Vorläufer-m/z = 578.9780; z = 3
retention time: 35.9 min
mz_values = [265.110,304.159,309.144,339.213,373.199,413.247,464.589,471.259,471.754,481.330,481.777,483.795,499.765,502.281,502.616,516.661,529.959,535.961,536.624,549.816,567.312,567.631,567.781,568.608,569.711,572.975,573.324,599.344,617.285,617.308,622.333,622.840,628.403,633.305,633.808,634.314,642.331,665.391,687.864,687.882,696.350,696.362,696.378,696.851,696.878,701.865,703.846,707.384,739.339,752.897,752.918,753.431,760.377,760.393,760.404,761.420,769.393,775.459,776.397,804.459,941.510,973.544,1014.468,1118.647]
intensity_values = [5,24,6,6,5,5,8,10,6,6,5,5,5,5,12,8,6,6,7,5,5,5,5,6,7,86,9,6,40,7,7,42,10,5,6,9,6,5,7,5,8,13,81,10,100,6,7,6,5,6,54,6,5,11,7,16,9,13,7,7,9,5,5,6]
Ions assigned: 696.878 -> y11++ isotope; 572.975 -> p-H2O+++; 696.378 -> y11++; 752.918 -> y12++; 622.840 -> y10++; 617.285 -> y5; 304.159 -> y2; 471.259 -> y8++; 941.510 -> y8; 464.589 -> y11+++; 776.397 -> b6-H2O; 687.864 -> y11-NH3++; 707.384 -> b12-H2O++; 599.344 -> b10-H2O++; 535.961 -> y13+++; 1118.647 -> b9; 309.144 -> y5++; 502.281 -> y12+++; 373.199 -> y6++
Call: ETIFFRPVKPTDER
Probability: 99%
Mods: none | Elemental formula: C79H123N21O23 | Precursor error: +1.2 ppm | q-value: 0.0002 | Protein's organism: Candidatus Lokiarchaeum

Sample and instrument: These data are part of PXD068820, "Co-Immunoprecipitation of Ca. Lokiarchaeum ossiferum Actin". Organism(s): Candidatus Lokiarchaeum ossiferum. The digesting enzyme was trypsin. Instrument for these spectra: timsTOF HT.